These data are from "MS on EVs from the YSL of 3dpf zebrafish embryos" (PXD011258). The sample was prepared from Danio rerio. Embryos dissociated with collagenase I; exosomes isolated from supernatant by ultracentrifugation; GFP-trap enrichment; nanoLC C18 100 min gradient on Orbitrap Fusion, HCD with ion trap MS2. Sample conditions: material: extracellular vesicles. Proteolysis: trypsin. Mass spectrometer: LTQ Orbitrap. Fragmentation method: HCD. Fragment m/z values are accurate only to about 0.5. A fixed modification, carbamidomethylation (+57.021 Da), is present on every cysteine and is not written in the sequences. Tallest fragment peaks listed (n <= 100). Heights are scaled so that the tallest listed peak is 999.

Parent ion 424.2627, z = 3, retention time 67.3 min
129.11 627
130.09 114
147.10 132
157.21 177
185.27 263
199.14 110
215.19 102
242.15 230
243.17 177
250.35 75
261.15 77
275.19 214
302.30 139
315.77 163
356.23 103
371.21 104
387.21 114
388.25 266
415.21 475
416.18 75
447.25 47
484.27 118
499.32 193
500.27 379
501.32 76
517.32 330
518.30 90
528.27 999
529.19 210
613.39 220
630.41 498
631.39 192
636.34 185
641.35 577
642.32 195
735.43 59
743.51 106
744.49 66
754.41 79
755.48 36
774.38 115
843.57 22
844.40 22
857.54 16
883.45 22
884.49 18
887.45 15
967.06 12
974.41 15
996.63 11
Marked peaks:
147.10,y1 +K
275.19,y2 +K
517.32,y5 +NAG
630.41,y6 +I
315.77,y6(2+)
743.51,y7 +I
844.40,y8 +T
215.19,b2 +DV
528.27,b5 +IVT
641.35,b6 +I
754.41,b7 +I
996.63,b10 +NAG
129.11,y1-H2O
500.27,y5-NH3 or a5
613.39,y6-NH3 or a6
518.30,y5 13C
529.19,b5 13C
631.39,y6 13C
642.32,b6 13C
744.49,y7 13C
755.48,b7 13C
Sequence: DVIVTIINAGKK, probability 0.99
PTMs: none
Chemical formula: C57H103N15O17
Calculated monoisotopic mass: 1269.7656 Da
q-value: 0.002
Organism: Danio rerio
Precursor neutral mass: 1269.766 Da